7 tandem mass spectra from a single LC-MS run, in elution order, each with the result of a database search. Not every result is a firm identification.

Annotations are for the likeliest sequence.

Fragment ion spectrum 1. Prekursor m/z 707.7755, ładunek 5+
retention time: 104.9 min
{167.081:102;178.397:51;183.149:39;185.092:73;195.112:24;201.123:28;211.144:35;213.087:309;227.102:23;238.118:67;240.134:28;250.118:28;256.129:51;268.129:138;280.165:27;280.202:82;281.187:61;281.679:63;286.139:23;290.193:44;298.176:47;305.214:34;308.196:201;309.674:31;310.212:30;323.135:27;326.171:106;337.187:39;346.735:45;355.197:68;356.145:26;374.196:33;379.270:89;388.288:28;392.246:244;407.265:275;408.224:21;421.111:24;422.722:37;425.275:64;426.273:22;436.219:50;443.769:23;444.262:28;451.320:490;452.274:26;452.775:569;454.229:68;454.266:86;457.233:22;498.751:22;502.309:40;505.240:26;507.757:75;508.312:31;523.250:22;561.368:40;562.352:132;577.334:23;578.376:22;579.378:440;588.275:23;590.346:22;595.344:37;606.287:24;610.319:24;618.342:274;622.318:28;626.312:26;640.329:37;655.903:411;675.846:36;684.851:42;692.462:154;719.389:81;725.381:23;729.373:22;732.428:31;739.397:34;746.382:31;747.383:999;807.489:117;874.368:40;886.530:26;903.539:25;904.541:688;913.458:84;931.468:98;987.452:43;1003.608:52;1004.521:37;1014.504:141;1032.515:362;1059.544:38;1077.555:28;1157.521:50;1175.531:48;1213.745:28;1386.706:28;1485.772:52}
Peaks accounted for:
451.320: y(1) +K(tmtpro)
579.378: y(2) +Q
290.193: y(2)++
692.462: y(3) +I
346.735: y(3)++
807.489: y(4) +D
904.541: y(5) +P
452.775: y(5)++
1003.608: y(6) +V
502.309: y(6)++
1213.745: y(8) +PI
655.903: y(9)++ +P
392.246: b(1) +(tmtpro)-S
618.342: b(3) +PE
747.383: b(4) +E
931.468: b(6) +PS
1032.515: b(7) +T
1386.706: b(11)
1485.772: b(12) +V
561.368: y(2)-H2O
562.352: y(2)-NH3
281.679: y(2)-NH3++
886.530: y(5)-H2O
443.769: y(5)-H2O++
444.262: y(5)-NH3++
729.373: b(4)-H2O
913.458: b(6)-H2O
1014.504: b(7)-H2O
590.346: a(3)
719.389: a(4)
1004.521: a(7)
167.081: int. PS-H2O
183.149: int. PI-CO
185.092: int. PS
195.112: int. PP
201.123: int. TV
211.144: int. PI
213.087: int. PD
227.102: int. PE
238.118: int. TPG-H2O
256.129: int. TPG
268.129: int. PST-H2O
280.165: int. PSI-H2O
286.139: int. PST
298.176: int. PSI
308.196: int. PPI
310.212: int. PIV
326.171: int. PDI
355.197: int. PGTV
356.145: int. PEE
407.265: int. PPIV
454.229: int. PDIQ
454.266: int. PGTVV
305.214: whole tag
Best match: (tmtpro)-SPEEPSTPGTVVSS(ph)PSISTPPIVPDIQK(tmtpro) (confidence 35%); (tmtpro)-SPEEPSTPGTVVSSPSIST(ph)PPIVPDIQK(tmtpro) (confidence 25%); (tmtpro)-SPEEPSTPGTVVSSPSIS(ph)TPPIVPDIQK(tmtpro) (confidence 25%); (tmtpro)-SPEEPSTPGTVVS(ph)SPSISTPPIVPDIQK(tmtpro) (confidence 5%)
The doubt is over which residue is modified.
Protein: Pre-mRNA cleavage complex 2 protein Pcf11 (PCF11, O94913)
Organism: Homo sapiens
Observed mass: 3533.841 Da

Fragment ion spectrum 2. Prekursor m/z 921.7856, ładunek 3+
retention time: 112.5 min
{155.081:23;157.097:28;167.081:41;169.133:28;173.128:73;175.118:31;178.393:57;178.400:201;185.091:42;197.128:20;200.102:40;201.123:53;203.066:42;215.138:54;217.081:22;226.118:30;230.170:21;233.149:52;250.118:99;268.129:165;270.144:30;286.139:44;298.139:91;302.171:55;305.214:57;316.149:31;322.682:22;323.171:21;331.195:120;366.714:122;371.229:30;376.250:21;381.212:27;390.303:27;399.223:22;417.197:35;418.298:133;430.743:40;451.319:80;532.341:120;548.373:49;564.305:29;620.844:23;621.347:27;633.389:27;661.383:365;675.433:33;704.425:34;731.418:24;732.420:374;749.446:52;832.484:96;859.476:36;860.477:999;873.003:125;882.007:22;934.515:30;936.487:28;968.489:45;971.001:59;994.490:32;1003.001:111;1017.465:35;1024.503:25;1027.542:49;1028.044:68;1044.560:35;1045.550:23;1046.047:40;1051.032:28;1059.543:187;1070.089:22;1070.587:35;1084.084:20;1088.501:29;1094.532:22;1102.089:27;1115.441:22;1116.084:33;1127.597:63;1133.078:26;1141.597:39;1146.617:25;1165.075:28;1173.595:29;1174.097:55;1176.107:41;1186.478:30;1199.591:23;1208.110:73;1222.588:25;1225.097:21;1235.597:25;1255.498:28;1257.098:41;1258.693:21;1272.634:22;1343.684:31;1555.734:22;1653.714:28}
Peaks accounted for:
233.149: y(2) +LT
418.298: b(1) +(tmtpro)-L
532.341: b(2) +N
661.383: b(3) +E
732.420: b(4) +A
860.477: b(5) +Q
1044.560: b(7) +PS
1258.693: b(9) +TI
968.489: b(15)++
1165.075: b(18)++ +S(ph)LI
1222.588: b(19)++ +D
215.138: y(2)-H2O
302.171: y(3)-H2O
417.197: y(4)-H2O
1235.597: y(11)-H3PO4
1027.542: b(7)-NH3
1127.597: b(8)-H2O
1003.001: b(16)-H3PO4++
1059.543: b(17)-H3PO4++
1116.084: b(18)-H3PO4++
1173.595: b(19)-H3PO4++
1257.098: b(20)-H2O++
390.303: a(1)
633.389: a(3)
704.425: a(4)
832.484: a(5)
157.097: int. PS-CO
167.081: int. PS-H2O
173.128: int. SL-CO
185.091: int. PS
200.102: int. AQ
201.123: int. SL
203.066: int. DS
226.118: int. QP
268.129: int. PST-H2O
286.139: int. PST
298.139: int. IDS-H2O
316.149: int. IDS
399.223: int. PSTI
305.214: whole tag
1174.097: b(19)-H3PO4++ isotope
Best match: (tmtpro)-LNEAQPSTIATSM(ox)RDS(ph)LIDSLT (confidence 65%); (tmtpro)-LNEAQPSTIATSM(ox)RDLS(ph)IDSLT (confidence 10%); (tmtpro)-LNEAQPST(ph)IATSM(ox)RDSLIDSLT (confidence 10%); (tmtpro)-LNEAQPSTIATS(ph)M(ox)RDSLIDSLT (confidence 5%)
Observed mass: 2762.335 Da

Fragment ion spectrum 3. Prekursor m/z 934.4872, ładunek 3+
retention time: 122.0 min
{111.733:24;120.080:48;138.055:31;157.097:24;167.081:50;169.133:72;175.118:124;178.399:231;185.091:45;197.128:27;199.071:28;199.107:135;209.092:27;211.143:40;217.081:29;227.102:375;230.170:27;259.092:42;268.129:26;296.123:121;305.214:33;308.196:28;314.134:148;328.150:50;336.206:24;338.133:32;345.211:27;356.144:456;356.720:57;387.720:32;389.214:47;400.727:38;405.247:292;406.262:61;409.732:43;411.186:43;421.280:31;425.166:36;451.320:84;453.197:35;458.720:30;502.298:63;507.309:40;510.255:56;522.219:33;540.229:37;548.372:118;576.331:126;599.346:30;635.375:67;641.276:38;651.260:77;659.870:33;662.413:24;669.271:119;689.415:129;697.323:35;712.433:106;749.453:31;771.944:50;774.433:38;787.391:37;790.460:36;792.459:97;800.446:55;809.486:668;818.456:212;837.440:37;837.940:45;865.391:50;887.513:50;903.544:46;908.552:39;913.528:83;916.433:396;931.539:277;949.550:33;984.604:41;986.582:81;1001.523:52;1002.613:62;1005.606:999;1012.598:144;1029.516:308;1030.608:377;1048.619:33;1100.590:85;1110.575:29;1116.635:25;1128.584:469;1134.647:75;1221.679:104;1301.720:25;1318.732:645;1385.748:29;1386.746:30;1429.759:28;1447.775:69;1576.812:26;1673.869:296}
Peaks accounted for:
175.118: y(1) +R
389.214: y(3) +VD
502.298: y(4) +I
308.196: y(5)++ +L
712.433: y(6) +P
356.720: y(6)++
809.486: y(7) +P
405.247: y(7)++
908.552: y(8) +V
1005.606: y(9) +P
1134.647: y(10) +E
1221.679: y(11) +S
1318.732: y(12) +P
659.870: y(12)++
1447.775: y(13) +E
1576.812: y(14) +E
1673.869: y(15) +P
837.440: y(15)++
406.262: b(1) +(tmtpro)-T
507.309: b(2) +T
787.391: b(4) +S(ph)L
916.433: b(5) +E
1029.516: b(6) +L
1128.584: b(7) +V
792.459: y(7)-NH3
1116.635: y(10)-H2O
1429.759: y(13)-H2O
576.331: b(3)-H3PO4
689.415: b(4)-H3PO4
818.456: b(5)-H3PO4
931.539: b(6)-H3PO4
1030.608: b(7)-H3PO4
1110.575: b(7)-H2O
1385.748: b(10)-H3PO4
1001.523: a(6)
1100.590: a(7)
157.097: int. PS-CO
167.081: int. PS-H2O
169.133: int. VP-CO
185.091: int. PS
197.128: int. VP
199.071: int. SE-H2O
199.107: int. PE-CO
209.092: int. PE-H2O
211.143: int. PL
217.081: int. SE
227.102: int. PE
259.092: int. EE
296.123: int. EPS-H2O
314.134: int. EPS
338.133: int. PEE-H2O
356.144: int. PEE
411.186: int. PSEP
421.280: int. PPLI
453.197: int. PEEP
510.255: int. PSEPV
540.229: int. PEEPS
635.375: int. PPLIVD
669.271: int. PEEPSE
305.214: whole tag
837.940: y(15)++ isotope
1386.746: b(10)-H3PO4 isotope
Best match: (tmtpro)-TTS(ph)LELVPEEPSEPVPPLIVDR (confidence 98%)
Chemical formula: C116[13C]7H203N26[15N]2O43P
Error: -2.6 ppm
Protein: ATPase family AAA domain-containing protein 2B (ATAD2B, Q9ULI0)
Organism: Homo sapiens
Observed mass: 2800.440 Da

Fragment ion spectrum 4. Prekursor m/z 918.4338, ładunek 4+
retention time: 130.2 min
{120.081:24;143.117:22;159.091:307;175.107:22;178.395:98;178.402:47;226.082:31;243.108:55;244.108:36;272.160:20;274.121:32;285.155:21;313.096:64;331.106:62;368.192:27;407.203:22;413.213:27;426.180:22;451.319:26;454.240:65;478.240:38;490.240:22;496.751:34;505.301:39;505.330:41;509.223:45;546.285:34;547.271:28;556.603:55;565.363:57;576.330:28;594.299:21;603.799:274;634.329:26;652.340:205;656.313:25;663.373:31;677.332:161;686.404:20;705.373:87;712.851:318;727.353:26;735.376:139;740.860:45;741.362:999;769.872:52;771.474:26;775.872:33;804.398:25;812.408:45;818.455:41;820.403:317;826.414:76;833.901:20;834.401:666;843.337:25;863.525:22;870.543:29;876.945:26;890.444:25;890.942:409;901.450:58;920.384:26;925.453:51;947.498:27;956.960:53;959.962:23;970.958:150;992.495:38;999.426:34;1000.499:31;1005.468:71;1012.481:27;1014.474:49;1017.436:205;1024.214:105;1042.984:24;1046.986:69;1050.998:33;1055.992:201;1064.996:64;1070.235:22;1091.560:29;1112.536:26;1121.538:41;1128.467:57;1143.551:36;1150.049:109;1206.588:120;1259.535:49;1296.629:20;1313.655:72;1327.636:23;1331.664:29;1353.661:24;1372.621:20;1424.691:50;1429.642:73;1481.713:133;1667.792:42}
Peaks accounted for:
175.107: y(2) +GV
454.240: y(5) +HAA
652.340: y(7) +PT
920.384: y(9) +ST(ph)
1017.436: y(10) +P
509.223: y(10)++
1259.535: y(12) +NQ
1372.621: y(13) +L
1429.642: y(14) +G
663.373: b(3) +(tmtpro)-RSD
992.495: b(6) +AEE
496.751: b(6)++
1091.560: b(7) +V
546.285: b(7)++
1206.588: b(8) +D
603.799: b(8)++
1353.661: b(9) +F
677.332: b(9)++
1424.691: b(10) +A
712.851: b(10)++
1481.713: b(11) +G
741.362: b(11)++
1667.792: b(12) +W
834.401: b(12)++
890.942: b(13)++ +L
970.958: b(14)++ +C(cam)
1014.474: b(15)++ +S
1064.996: b(16)++ +T
1121.538: b(17)++ +I
1150.049: b(18)++ +G
1327.636: b(21)++ +LNQ
634.329: y(7)-H2O
735.376: y(8)-H3PO4
368.192: y(8)-H3PO4++
999.426: y(10)-H2O
1128.467: y(11)-NH3
1331.664: y(14)-H3PO4
1005.468: b(15)-H2O++
1055.992: b(16)-H2O++
1112.536: b(17)-H2O++
243.108: int. NQ
244.108: int. GW
272.160: int. TIG
274.121: int. LC(cam)
285.155: int. GLN
407.203: int. PTHA
413.213: int. GLNQ
478.240: int. PTHAA
120.081: immonium F
159.091: immonium W
Best match: (tmtpro)-RSDAEEVDFAGWLC(cam)STIGLNQPST(ph)PTHAAGV (confidence 98%)
Chemical formula: C149[13C]7H242N41[15N]2O55PS
Error: -0.9 ppm
Protein: Dual specificity mitogen-activated protein kinase kinase 1 (MAP2K1, Q02750)
Organism: Homo sapiens
Observed mass: 3669.706 Da

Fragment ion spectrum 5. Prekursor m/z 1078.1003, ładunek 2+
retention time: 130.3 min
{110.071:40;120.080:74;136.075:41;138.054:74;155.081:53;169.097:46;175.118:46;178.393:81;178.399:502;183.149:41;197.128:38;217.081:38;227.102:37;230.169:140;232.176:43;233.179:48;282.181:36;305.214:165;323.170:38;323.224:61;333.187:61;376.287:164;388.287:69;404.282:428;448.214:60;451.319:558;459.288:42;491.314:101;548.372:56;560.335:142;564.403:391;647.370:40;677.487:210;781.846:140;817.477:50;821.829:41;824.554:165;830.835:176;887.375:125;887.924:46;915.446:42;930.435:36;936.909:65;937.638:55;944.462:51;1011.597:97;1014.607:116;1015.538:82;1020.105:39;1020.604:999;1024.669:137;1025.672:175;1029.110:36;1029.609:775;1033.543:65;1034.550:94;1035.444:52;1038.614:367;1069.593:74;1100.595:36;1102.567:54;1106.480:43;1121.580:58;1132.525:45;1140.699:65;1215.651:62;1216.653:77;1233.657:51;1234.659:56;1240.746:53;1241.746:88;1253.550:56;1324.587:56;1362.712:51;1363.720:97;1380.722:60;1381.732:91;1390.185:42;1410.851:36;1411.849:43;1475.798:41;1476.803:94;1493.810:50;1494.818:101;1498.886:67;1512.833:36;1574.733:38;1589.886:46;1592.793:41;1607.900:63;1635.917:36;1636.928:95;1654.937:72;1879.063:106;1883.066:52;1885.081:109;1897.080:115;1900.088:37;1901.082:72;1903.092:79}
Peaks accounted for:
451.319: y(1) +K(tmtpro)
564.403: y(2) +L
677.487: y(3) +I
824.554: y(4) +F
937.638: y(5) +L
1024.669: y(6) +S
1240.746: y(8) +TD
1410.851: y(10) +GL
404.282: b(1) +(tmtpro)-V
491.314: b(2) +S
915.446: b(6)
560.335: b(3)-H3PO4
647.370: b(4)-H3PO4
817.477: b(6)-H3PO4
1033.543: b(8)-H3PO4
1233.657: b(10)-H3PO4
1380.722: b(11)-H3PO4
1493.810: b(12)-H3PO4
376.287: a(1)
1029.110: parent-H3PO4++
1069.593: parent-NH3++
120.080: immonium F
305.214: whole tag
1025.672: y(6) isotope
1234.659: b(10)-H3PO4 isotope
1381.732: b(11)-H3PO4 isotope
1411.849: y(10) isotope
Best match: (tmtpro)-VSS(ph)SGLTDSLFILK(tmtpro) (confidence 60%); (tmtpro)-VSSS(ph)GLTDSLFILK(tmtpro) (confidence 35%)
The doubt is over which residue is modified.
Protein: DENN domain-containing protein 1B (DENND1B, Q6P3S1)
Organism: Homo sapiens
Observed mass: 2154.186 Da

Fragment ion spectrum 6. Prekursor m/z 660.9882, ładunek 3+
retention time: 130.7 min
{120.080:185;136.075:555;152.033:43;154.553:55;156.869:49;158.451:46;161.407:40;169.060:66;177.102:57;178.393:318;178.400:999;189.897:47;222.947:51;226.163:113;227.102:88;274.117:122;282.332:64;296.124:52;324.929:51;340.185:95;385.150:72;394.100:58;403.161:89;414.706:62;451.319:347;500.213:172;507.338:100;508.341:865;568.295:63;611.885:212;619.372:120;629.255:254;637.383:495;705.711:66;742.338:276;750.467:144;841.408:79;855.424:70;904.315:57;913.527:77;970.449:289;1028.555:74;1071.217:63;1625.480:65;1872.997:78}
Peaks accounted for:
451.319: y(1) +K(tmtpro)
226.163: y(1)++
508.341: y(2) +G
637.383: y(3) +E
750.467: y(4) +L
913.527: y(5) +Y
1028.555: y(6) +D
619.372: y(3)-H2O
169.060: b(2)-H2O
403.161: b(4)-H3PO4
500.213: b(5)-H3PO4
629.255: b(6)-H3PO4
742.338: b(7)-H3PO4
855.424: b(8)-H3PO4
970.449: b(9)-H3PO4
227.102: int. PE
340.185: int. PEL
394.100: int. S(ph)PE
568.295: int. PELID
120.080: immonium F
136.075: immonium Y
Best match: (ac)-SGFS(ph)PELIDYLEGK(tmtpro) (confidence 75%); (ac)-S(ph)GFSPELIDYLEGK(tmtpro) (confidence 25%)
The doubt is over which residue is modified.
Protein: General transcription factor 3C polypeptide 3 (GTF3C3, Q9Y5Q9)
Organism: Homo sapiens
Observed mass: 1979.943 Da

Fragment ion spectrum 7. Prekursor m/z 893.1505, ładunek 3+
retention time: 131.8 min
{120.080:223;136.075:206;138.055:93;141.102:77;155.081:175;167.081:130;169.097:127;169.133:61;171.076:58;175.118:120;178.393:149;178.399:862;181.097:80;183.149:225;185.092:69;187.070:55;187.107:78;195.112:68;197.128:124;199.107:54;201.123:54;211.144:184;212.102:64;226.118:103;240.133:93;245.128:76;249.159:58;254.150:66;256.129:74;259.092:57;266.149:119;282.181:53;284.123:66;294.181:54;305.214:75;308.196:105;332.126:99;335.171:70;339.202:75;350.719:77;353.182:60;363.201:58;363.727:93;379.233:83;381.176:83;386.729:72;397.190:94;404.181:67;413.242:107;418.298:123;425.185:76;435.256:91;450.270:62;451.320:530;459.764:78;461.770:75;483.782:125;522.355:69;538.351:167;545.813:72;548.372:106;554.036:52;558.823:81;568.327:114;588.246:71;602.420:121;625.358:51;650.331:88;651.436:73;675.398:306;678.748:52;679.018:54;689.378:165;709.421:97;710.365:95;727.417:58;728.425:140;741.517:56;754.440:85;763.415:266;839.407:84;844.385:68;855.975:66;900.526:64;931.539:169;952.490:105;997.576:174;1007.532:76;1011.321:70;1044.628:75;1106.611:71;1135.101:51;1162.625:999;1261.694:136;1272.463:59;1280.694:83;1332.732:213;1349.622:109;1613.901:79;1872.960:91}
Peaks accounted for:
175.118: y(1) +R
710.365: y(6)
839.407: y(7) +E
952.490: y(8) +L
1162.625: y(10) +PL
1261.694: y(11) +V
1332.732: y(12) +A
1613.901: y(15) +PAI
855.975: y(16)++ +P
418.298: b(1) +(tmtpro)-L
675.398: b(4)-H3PO4
266.149: int. PPA
282.181: int. PAI
363.201: int. PPPA
379.233: int. PPAI
450.270: int. PPAIA
120.080: immonium F
305.214: whole tag
Best match: (tmtpro)-LSTS(ph)PPPPAIAVPLLEMGFSLR (confidence 70%); (tmtpro)-LS(ph)TSPPPPAIAVPLLEMGFSLR (confidence 15%); (tmtpro)-LST(ph)SPPPPAIAVPLLEMGFSLR (confidence 15%)
The doubt is over which residue is modified.
Protein: Probable E3 ubiquitin-protein ligase HERC1 (HERC1, Q15751)
Organism: Homo sapiens
Observed mass: 2676.430 Da

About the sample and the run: Species sampled: Homo sapiens. Experimental condition: extract: phosphopeptide enrichment (Fe-NTA). enzyme=trypsin. The measurements used Orbitrap Fusion Lumos as the mass spectrometer and HCD for fragmentation.